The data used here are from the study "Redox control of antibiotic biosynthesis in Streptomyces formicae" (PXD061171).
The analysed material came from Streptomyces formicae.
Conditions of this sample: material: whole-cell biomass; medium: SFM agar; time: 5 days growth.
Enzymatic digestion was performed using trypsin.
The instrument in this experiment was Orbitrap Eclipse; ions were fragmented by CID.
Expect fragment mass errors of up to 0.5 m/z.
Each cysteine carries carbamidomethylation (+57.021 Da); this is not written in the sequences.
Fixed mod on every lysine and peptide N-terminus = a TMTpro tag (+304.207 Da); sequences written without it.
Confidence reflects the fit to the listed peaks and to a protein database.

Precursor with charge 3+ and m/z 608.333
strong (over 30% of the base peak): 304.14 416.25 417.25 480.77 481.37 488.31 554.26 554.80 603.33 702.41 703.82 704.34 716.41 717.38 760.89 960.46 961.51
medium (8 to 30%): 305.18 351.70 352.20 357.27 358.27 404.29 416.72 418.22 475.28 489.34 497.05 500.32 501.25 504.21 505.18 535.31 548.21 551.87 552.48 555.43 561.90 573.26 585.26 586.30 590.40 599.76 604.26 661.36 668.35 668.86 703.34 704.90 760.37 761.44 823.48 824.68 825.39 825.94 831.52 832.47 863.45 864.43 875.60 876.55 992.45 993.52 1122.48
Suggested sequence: VAQVEEFLDALER
How sure: 99%
Modifications: only the fixed ones
Formula: C75[13C]7H132N18[15N]2O26
Calculated mass: 1821.9797 Da
Cleavages seen: 10 of 12
Protein match: Putative two-component system response regulator (KY5_2979, A0A291Q930)
Taxon: Streptomyces formicae
Stretches of unproven order: Q3-V4, L8-D9
Marked peaks: 304.14 -> y2, 404.29 -> b1, 417.25 -> y3, 418.22 -> y3 13C, 475.28 -> b2, 480.77 -> b6^2, 488.31 -> y4, 497.05 -> y8^2, 554.80 -> b7^2, 585.26 -> y5-18, 586.30 -> b3-17 or y5-17, 603.33 -> y5 or b3, 668.86 -> b9^2, 702.41 -> b4, 703.34 -> b4 13C, 704.34 -> b10^2, 716.41 -> y6, 760.89 -> b11^2, 825.39 -> b12^2, 831.52 -> b5, 863.45 -> y7, 960.46 -> b6, 992.45 -> y8